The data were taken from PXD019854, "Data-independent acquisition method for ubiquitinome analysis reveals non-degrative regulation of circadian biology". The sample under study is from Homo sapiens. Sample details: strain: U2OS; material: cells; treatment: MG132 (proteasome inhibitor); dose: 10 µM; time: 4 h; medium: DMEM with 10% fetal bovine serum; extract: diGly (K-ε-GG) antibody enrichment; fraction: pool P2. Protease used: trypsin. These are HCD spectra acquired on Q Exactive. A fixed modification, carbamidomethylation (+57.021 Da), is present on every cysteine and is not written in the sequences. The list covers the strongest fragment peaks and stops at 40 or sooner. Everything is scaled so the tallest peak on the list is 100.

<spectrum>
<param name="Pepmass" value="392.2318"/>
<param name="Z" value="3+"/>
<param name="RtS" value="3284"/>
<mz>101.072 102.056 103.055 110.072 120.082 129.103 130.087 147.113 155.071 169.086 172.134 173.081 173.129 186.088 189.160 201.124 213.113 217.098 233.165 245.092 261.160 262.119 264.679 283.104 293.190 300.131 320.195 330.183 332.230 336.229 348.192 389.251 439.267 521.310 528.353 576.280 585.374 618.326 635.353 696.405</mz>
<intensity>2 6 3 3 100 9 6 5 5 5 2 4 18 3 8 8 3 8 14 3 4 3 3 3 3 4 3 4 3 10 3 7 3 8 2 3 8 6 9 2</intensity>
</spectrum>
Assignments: 102.056 is imm. E, 120.082 is imm. F, 129.103 is y1-H2O, 130.087 is y1-NH3, 147.113 is y1, 173.129 is int(LS-CO), 201.124 is int(LS), 233.165 is a2, 261.160 is b2, 293.190 is y4^2+, 320.195 is a3, 330.183 is b3-H2O, 348.192 is b3, 389.251 is y2, 439.267 is int(PVK(gg)), 585.374 is y4, 696.405 is y5-H2O
Match: FLSLEPVK(gg)K, probability 0.95
Mods: a diglycine remnant of ubiquitin on K8; Formula: C55H91N13O15; Precursor mass error: -1.9 ppm; Share of listed intensity explained: 66%; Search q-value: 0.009; Source protein: G1/S-specific cyclin-D1 (CCND1, P24385); Species: Homo sapiens; Order not shown by the fragments: F1-L2, L4-E5, P6-V7